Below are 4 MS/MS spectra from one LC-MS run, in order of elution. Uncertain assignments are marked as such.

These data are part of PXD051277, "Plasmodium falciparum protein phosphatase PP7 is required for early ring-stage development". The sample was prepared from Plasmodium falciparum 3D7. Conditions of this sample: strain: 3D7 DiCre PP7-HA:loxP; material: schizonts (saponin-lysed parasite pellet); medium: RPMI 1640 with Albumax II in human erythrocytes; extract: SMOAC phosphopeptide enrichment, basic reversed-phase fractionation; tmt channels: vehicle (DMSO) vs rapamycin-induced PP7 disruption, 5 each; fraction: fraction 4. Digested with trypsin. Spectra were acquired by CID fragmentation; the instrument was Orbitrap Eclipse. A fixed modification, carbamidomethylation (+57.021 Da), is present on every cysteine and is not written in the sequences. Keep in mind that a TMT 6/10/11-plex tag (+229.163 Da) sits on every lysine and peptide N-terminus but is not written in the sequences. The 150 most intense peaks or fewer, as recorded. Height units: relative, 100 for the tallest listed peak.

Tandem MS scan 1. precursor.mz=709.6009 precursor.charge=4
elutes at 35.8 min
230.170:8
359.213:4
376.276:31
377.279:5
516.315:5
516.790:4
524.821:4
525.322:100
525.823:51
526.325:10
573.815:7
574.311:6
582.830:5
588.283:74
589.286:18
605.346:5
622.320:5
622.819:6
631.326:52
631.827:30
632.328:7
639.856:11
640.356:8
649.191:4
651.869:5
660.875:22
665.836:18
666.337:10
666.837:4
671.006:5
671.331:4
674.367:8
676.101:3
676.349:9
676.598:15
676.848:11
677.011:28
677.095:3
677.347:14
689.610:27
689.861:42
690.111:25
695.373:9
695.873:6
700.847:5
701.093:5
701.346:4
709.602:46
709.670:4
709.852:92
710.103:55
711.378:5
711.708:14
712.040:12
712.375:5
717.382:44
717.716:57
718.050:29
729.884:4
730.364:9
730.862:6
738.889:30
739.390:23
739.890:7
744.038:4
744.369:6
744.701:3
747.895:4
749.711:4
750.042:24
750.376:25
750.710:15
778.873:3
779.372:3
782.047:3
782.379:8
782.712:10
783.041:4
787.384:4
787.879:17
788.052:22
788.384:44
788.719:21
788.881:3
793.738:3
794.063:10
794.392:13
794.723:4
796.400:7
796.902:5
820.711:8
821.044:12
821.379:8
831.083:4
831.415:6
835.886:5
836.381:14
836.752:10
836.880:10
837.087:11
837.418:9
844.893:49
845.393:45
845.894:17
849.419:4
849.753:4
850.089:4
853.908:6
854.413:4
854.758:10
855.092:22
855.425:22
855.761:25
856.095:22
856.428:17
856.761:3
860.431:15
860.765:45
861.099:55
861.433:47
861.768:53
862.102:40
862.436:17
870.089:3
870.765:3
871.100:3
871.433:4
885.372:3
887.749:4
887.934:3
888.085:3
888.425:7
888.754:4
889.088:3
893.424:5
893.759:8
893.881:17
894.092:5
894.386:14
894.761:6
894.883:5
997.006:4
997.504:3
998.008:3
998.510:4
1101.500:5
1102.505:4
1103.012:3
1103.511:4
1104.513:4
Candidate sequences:
1. ENDSKNDS(+79.97)ENDSKNDK - confident, 99%
Mods: phosphorylation on S8
Theoretical neutral mass: 2834.3743 Da
Precursor error: +0.1 ppm
Order taken from the database: S4-K5, S8-E9, S12-K13, N14-D15
Annotation: 525.32 y5++ | 709.85 p++++ 13C | 588.28 b3+ | 710.10 p++++ 13C2 | 631.33 b7++ | 525.82 y5++ 13C | 844.89 b11-H3PO4++ | 709.60 p++++ | 845.39 b11-H3PO4++ 13C | 788.38 y14+++ | 376.28 y1+ | 738.89 y9-H3PO4++ | 631.83 b7++ 13C | 750.38 y13+++ 13C | 750.04 y13+++ | 739.39 y9-H3PO4++ 13C | 788.72 y14+++ 13C | 665.84 b8-H3PO4++ | 589.29 b3+ 13C | 787.88 y9++ | 893.88 b11++ | 845.89 b11-H3PO4++ 13C2 | 750.71 y13+++ 13C2 | 894.39 b11++ 13C | 821.04 b15+++ 13C | 639.86 y7++ | 666.34 b8-H3PO4++ 13C | 526.33 y5++ 13C2 | 730.36 b9-H3PO4++ | 695.37 y8-H2O++ | 230.17 cleaved tag | 640.36 y7++ 13C | 674.37 internal NDSK | 820.71 b15+++ | 821.38 b15+++ 13C2 | 632.33 b7++ 13C2 | 573.82 b6++ | 796.40 y10-H3PO4++ | 739.89 y9-H3PO4++ 13C2 | 574.31 b6++ 13C | 695.87 y8-H2O++ 13C | 730.86 b9-H3PO4++ 13C | 622.82 b7-H2O++ 13C | 516.32 y5-H2O++ | 796.90 y10-H3PO4++ 13C | 377.28 y1+ 13C | 605.35 y3+ | 894.88 b11++ 13C2 | 582.83 y6++ | 622.32 b7-H2O++ | 787.38 b10-H3PO4++ | 359.21 b1+ | 666.84 b8-H3PO4++ 13C2 | 516.79 b5++ | 779.37 y9-H2O++ 13C | 778.87 y9-H2O++ | 885.37 b11-NH3++

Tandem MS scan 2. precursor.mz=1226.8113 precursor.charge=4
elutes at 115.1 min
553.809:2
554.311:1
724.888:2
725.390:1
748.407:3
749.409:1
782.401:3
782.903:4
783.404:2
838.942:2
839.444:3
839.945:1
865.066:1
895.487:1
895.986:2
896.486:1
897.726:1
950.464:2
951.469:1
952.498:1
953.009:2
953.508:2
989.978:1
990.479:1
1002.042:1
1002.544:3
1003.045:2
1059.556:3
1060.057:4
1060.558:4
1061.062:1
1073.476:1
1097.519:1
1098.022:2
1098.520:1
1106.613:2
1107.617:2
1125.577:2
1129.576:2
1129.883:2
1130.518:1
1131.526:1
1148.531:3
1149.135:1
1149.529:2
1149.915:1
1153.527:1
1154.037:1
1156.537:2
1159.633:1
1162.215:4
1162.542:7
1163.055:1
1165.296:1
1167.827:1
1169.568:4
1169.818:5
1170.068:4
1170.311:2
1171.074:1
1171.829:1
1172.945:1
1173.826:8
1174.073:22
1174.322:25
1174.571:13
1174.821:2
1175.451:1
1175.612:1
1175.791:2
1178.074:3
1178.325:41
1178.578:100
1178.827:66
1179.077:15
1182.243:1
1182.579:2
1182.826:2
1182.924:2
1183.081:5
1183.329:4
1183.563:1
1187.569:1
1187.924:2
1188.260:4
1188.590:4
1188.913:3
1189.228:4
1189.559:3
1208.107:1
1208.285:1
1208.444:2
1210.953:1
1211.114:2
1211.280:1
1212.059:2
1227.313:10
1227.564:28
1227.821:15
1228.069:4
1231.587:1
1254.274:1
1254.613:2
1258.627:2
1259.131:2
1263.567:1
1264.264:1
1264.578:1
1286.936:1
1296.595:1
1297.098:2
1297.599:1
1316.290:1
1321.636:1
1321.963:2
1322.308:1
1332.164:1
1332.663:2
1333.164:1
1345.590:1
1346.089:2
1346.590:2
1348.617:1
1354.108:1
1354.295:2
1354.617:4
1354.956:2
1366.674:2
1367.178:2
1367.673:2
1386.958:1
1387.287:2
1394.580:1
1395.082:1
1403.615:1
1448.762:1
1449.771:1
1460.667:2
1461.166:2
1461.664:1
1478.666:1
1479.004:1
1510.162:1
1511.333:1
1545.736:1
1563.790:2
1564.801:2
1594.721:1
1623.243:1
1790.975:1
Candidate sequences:
1. KSETSDINDDLINVDMHEFS(+79.97)NNEKDES(+79.97)SDENEK - leaning, 80%
2. KSETSDINDDLINVDMHEFS(+79.97)NNEKDESS(+79.97)DENEK - doubtful, 10%
Positional isomers that this scan does not fully resolve.
Annotation, assuming the first: 1060.06 b15++ 13C | 782.90 b10++ 13C | 1060.56 b15++ 13C2 | 748.41 y4+ | 839.44 b11++ 13C | 782.40 b10++ | 1148.53 y8-H3PO4+ | 1059.56 b15++ | 1002.54 b14++ 13C | 953.01 b13++ 13C | 783.40 b10++ 13C2 | 553.81 b6++ | 1106.61 b6+ | 1149.53 y8-H3PO4+ 13C | 953.51 b13++ 13C2 | 895.99 b12++ 13C | 950.46 y6+ | 838.94 b11++ | 1107.62 b6+ 13C | 1564.80 b10+ 13C | 1003.05 b14++ 13C2 | 724.89 b9++ | 1563.79 b10+ | 952.50 b13++ | 895.49 b12++ | 951.47 y6+ 13C | 1061.06 b15++ 13C3 | 1002.04 b14++ | 1263.57 y9-H3PO4+ | 749.41 y4+ 13C | 1449.77 b9+ 13C | 896.49 b12++ 13C2 | 725.39 b9++ 13C | 1448.76 b9+ | 554.31 b6++ 13C | 839.95 b11++ 13C2 | 1264.58 y9-H3PO4+ 13C

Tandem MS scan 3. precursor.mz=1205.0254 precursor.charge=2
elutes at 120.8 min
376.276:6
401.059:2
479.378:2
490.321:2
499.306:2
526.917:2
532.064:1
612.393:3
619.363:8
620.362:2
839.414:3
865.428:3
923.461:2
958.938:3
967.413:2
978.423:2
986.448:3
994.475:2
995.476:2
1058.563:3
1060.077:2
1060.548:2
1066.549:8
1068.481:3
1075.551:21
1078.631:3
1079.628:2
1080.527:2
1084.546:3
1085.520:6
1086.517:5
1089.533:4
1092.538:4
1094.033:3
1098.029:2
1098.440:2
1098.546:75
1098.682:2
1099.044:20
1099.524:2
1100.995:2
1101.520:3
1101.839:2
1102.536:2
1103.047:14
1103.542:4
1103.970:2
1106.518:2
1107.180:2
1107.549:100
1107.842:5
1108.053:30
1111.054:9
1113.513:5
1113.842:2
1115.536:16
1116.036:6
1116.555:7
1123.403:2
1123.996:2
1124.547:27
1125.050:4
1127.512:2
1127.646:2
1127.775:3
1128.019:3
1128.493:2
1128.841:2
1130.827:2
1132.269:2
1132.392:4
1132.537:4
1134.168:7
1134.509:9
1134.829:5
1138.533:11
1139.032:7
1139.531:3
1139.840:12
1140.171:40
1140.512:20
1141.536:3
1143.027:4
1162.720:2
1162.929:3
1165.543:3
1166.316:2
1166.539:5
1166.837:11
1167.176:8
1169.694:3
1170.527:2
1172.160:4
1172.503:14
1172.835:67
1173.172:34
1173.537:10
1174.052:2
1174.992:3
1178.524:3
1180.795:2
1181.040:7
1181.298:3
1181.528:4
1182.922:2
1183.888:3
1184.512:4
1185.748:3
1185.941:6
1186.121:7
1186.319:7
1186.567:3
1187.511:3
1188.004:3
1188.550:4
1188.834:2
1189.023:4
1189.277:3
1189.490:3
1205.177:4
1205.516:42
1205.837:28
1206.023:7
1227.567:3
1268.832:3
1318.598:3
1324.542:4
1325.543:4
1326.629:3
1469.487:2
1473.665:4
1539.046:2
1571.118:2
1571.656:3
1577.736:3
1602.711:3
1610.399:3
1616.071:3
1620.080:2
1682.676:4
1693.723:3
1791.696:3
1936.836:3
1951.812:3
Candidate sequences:
1. IS(+79.97)SIEM(+15.99)VS(+79.97)YEMDENK - tentative, 45%
2. ISS(+79.97)IEM(+15.99)VS(+79.97)YEMDENK - doubtful, 35%
Positional isomers that this scan does not fully resolve.
Annotation, assuming the first: 1140.51 y7-NH3+ | 619.36 y3+ | 376.28 y1+ | 1085.52 b7+ | 1086.52 b7+ 13C | 1325.54 y8+ 13C | 1324.54 y8+ | 612.39 b4-H3PO4+ | 839.41 b5+ | 986.45 b6+ | 865.43 y5+ | 620.36 y3+ 13C | 499.31 b3-H3PO4+ | 994.48 y6+ | 490.32 y2+

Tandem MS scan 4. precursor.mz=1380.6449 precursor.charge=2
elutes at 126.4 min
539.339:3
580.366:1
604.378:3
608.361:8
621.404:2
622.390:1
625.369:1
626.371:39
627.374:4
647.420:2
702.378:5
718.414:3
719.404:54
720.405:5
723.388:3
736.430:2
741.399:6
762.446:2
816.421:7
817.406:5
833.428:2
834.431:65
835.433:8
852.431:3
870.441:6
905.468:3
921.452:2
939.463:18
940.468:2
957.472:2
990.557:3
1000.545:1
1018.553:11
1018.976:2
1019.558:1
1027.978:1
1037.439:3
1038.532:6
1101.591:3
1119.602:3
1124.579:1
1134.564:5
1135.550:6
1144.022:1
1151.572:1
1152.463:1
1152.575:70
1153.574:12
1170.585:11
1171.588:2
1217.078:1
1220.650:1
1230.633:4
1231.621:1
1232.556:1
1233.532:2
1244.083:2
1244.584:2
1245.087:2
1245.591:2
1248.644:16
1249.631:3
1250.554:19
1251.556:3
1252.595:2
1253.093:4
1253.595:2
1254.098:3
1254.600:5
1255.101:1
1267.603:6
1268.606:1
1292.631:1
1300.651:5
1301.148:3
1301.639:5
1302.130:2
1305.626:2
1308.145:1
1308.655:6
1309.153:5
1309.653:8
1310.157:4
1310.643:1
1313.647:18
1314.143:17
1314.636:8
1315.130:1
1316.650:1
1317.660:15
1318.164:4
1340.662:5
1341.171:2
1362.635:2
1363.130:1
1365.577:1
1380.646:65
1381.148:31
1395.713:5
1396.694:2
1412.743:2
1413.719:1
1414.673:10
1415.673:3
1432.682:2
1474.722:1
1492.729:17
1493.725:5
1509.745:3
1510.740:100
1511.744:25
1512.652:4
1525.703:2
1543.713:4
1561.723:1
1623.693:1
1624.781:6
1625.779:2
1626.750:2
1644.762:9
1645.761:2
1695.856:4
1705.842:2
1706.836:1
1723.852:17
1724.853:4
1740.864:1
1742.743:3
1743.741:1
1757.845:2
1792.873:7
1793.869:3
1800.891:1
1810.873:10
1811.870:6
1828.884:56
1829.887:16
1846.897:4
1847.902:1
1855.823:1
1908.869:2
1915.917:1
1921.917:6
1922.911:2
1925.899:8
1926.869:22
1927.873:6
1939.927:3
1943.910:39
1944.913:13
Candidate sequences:
1. RAFDDAITEFDNVS(+79.97)EDSYK - confident, 99%
Mods: phosphorylation on S14
Theoretical neutral mass: 2759.2733 Da
Precursor error: +0.7 ppm
Order taken from the database: R1-F3, Y18-K19
Annotation: 1510.74 b11+ | 1152.58 y8-H3PO4+ | 1380.65 p++ | 834.43 b5+ | 1828.88 y14-H3PO4+ | 719.40 b4+ | 1943.91 y15-H3PO4+ | 626.37 y3+ | 1381.15 p++ 13C | 1511.74 b11+ 13C | 1926.87 y14+ | 1250.55 y8+ | 939.46 y6-H3PO4+ | 1492.73 b11-H2O+ | 1723.85 b13+ | 1248.64 b9+ | 1829.89 y14-H3PO4+ 13C | 1944.91 y15-H3PO4+ 13C | 1153.57 y8-H3PO4+ 13C | 1018.55 b7+ | 1414.67 y10-H3PO4+ | 1644.76 y12-H3PO4+ | 608.36 y3-H2O+ | 835.43 b5+ 13C | 1792.87 b14-H3PO4+ | 816.42 b5-H2O+ | 1921.92 b15-H3PO4+ | 1927.87 y14+ 13C | 741.40 y4+ | 1267.60 y9-H3PO4+ | 1038.53 y7-H3PO4+ | 870.44 y5+ | 1624.78 b12+ | 1493.73 b11-H2O+ 13C | 1395.71 b10+ | 720.41 b4+ 13C | 817.41 b5-NH3+ | 702.38 b4-NH3+ | 1543.71 y11-H3PO4+ | 1695.86 a13+ | 1230.63 b9-H2O+ | 627.37 y3+ 13C | 1512.65 y10+ | 1724.85 b13+ 13C | 1742.74 y12+ | 1101.59 b8-H2O+ | 539.34 y2+ | 1251.56 y8+ 13C | 1415.67 y10-H3PO4+ 13C | 905.47 b6+ | 723.39 y4-H2O+ | 1037.44 y6+ | 1119.60 b8+ | 1793.87 b14-H3PO4+ 13C | 604.38 b3+ | 852.43 y5-H2O+ | 990.56 a7+ | 1757.85 y13-H3PO4+ | 1705.84 b13-H2O+ | 1625.78 b12+ 13C | 1645.76 y12-H3PO4+ 13C | 1018.98 b16-H3PO4++ | 1233.53 y8-NH3+ | 1922.91 b15-H3PO4+ 13C | 940.47 y6-H3PO4+ 13C | 1743.74 y12+ 13C | 1706.84 b13-H2O+ 13C | 1019.56 b7+ 13C | 1268.61 y9-H3PO4+ 13C | 1144.02 b18-H3PO4++ | 1231.62 b9-NH3+ | 1855.82 y13+ | 1220.65 a9+ | 1365.58 y9+ | 1000.55 b7-H2O+ | 1623.69 y11-H2O+